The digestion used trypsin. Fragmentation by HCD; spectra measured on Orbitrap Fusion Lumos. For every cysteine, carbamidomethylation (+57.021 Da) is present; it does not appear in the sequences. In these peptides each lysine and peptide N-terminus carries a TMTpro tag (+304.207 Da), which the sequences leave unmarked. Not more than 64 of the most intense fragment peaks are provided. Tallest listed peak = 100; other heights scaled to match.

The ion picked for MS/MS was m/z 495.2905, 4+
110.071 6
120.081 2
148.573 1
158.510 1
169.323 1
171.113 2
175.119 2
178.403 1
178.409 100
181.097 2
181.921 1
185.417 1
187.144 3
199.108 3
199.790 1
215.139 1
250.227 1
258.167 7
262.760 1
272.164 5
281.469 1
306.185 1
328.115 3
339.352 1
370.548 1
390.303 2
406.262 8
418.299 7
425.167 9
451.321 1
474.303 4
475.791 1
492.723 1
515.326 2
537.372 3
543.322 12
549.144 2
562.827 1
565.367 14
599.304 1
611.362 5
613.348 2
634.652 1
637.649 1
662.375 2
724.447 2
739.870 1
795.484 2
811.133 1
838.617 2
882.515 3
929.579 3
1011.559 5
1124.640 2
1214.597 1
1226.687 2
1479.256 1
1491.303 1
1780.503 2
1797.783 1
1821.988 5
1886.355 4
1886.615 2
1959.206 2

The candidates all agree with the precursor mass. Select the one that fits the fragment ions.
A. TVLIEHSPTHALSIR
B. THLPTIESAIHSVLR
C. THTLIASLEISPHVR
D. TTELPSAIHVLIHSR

(B)
A count of matched b and y ions gives 2 for A, 14 for B, 5 for C and 3 for D.

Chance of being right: 0.99
Assignments:
175.119 y1
474.303 y4
611.362 y5
306.185 y5 2+
724.447 y6
795.484 y7
882.515 y8
1011.559 y9
1124.640 y10
562.827 y10 2+
613.348 y11 2+
406.262 b1
543.322 b2
272.164 b2 2+
515.326 a2
599.304 internal PTIESA
110.071 imm(H)